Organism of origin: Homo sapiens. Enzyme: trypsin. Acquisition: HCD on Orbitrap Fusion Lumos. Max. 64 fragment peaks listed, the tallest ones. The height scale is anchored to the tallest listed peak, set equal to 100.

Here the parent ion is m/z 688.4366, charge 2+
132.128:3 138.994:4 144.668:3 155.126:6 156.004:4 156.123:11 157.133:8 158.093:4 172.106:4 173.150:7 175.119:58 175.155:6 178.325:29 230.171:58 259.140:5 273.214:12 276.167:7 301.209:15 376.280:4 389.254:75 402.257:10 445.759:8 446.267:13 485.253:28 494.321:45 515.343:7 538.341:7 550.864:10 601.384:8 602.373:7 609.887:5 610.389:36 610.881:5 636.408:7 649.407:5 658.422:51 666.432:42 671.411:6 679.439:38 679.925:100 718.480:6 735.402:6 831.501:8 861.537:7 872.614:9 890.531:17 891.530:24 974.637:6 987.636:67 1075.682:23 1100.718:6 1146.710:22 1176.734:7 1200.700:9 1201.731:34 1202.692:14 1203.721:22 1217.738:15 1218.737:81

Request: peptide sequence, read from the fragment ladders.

The uncharged mass of the precursor at m/z 688.4366 (2+) is 1374.859 Da.

y-ion series, C-terminus onward, starting at 19.018 (water plus a proton):
y1 175.119: +156.101 = R
y2 276.167: +101.048 = T
y3 389.254: +113.087 = L/I
y5 861.537: +472.283 = perhaps D + K(+229.16) (order unknown)
y6 974.637: +113.100 = L/I
y7 1075.682: +101.045 = T
Subtract the last y ion from the whole peptide (MH+): 300.18 = A with the terminal +229.16

b ions, from the N-terminus, starting at a proton (1.007):
b1 301.209: +300.202 = A with the terminal +229.16
b2 402.257: +101.048 = T
b3 515.343: +113.086 = L/I
b4 872.614: +357.271 = K(+229.16)
b5 987.636: +115.022 = D
b6 1100.718: +113.082 = L/I
Remaining mass between the last b ion and MH+ - H2O: 257.14 = perhaps R + T (order unknown)

So the match is (tmt)-ATLK(tmt)DITR, and its mass works out to 1374.860 Da. Caveat: nothing in these steps tells L from I.

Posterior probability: 99%
Peak identities: y1-NH3 = 158.093, y1 = 175.119, cleaved tag = 230.171, y2-NH3 = 259.140, a1 = 273.214, y2 = 276.167, b1 = 301.209, y3 = 389.254, b2 = 402.257, b5²⁺ = 494.321, b3 = 515.343, y7²⁺ = 538.341, b6²⁺ = 550.864, b7²⁺ = 601.384, prec-H2O²⁺ = 679.439, prec-NH3²⁺ = 679.925, y5 = 861.537, b4 = 872.614, y6 = 974.637, b5 = 987.636, y7 = 1075.682, b6 = 1100.718